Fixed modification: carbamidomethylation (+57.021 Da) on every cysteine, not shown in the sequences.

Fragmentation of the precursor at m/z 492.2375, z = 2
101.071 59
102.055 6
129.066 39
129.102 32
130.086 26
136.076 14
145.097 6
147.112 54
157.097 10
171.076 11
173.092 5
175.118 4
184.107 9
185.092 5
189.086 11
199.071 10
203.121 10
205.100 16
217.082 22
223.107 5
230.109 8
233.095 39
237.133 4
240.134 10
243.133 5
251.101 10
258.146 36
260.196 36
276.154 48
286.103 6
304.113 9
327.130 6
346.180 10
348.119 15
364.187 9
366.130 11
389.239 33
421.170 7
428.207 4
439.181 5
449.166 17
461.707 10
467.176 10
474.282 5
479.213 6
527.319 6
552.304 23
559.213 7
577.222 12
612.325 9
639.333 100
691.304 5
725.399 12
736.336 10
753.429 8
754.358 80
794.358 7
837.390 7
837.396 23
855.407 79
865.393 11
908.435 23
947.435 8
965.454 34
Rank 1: GATDSYIEK (99%)
Calculated monoisotopic mass: 982.4607 Da
Bonds covered: 7 of 8
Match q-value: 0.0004
Observed mass: 982.460 Da
Stretches of unproven order: G1-A2
Explained peaks:
101.071 59 a2
102.055 6 imm E
129.066 39 b2
129.102 32 y1-H2O
130.086 26 y1-NH3
136.076 14 imm Y
145.097 6 int AT-CO
147.112 54 y1
157.097 10 unknown
171.076 11 unknown
173.092 5 int AT
175.118 4 unknown
184.107 9 unknown
185.092 5 unknown
189.086 11 int TD-CO
199.071 10 int TD-H2O
203.121 10 unknown
205.100 16 unknown
217.082 22 int TD
223.107 5 int SY-CO
230.109 8 unknown
233.095 39 unknown
237.133 4 unknown
240.134 10 unknown
243.133 5 int IE
251.101 10 int SY
258.146 36 y2-H2O
260.196 36 unknown
276.154 48 y2
286.103 6 int TDS-H2O
304.113 9 int TDS
327.130 6 b4-H2O
346.180 10 unknown
348.119 15 int DSY-H2O
364.187 9 int SYI
366.130 11 int DSY
389.239 33 y3
421.170 7 unknown
428.207 4 y7++
439.181 5 unknown
449.166 17 unknown
461.707 10 unknown
467.176 10 int TDSY
474.282 5 unknown
479.213 6 int DSYI
527.319 6 unknown
552.304 23 y4
559.213 7 unknown
577.222 12 b6-H2O
612.325 9 unknown
639.333 100 y5
691.304 5 unknown
725.399 12 unknown
736.336 10 unknown
753.429 8 unknown
754.358 80 y6
794.358 7 unknown
837.390 7 unknown
837.396 23 y7-H2O
855.407 79 y7
865.393 11 unknown
908.435 23 y8-H2O
947.435 8 unknown
965.454 34 unknown

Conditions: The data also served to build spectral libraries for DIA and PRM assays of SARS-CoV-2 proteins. Proteolytic enzyme: trypsin. Measurements were performed with Orbitrap Fusion Lumos as the instrument.